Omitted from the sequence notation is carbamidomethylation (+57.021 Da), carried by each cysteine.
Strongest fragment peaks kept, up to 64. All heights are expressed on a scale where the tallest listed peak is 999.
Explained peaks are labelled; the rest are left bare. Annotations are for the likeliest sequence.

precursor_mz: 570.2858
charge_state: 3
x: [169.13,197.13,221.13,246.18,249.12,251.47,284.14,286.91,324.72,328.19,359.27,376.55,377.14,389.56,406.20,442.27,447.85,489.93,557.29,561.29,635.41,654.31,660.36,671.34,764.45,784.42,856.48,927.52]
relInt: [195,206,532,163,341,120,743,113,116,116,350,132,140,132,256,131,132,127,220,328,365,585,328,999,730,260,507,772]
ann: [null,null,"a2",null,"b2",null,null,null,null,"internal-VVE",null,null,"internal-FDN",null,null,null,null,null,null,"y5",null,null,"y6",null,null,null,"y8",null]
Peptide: TFFDNIDPVVEGVEK 0.90
Mods: none; Molecular formula: C78H117N17O26; Precursor error: +0.0 ppm; Share of listed intensity explained: 25%; Backbone bonds with an ion: 4 of 14; Protein match: F-ATPase gamma subunit (CELE_Y69A2AR.18, Q95XJ0); Protein positions: 75-89; Precursor neutral mass: 1707.836 Da

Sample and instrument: Sample from Caenorhabditis elegans. The sample: material: whole worm lysate, RNA bait pulldown; time: gravid adult; medium: NGM plates with E. coli HB101. The peptides result from digestion with trypsin. The data come from Q Exactive. Fragment m/z values are singly charged equivalents where a charge could be assigned, and as recorded otherwise.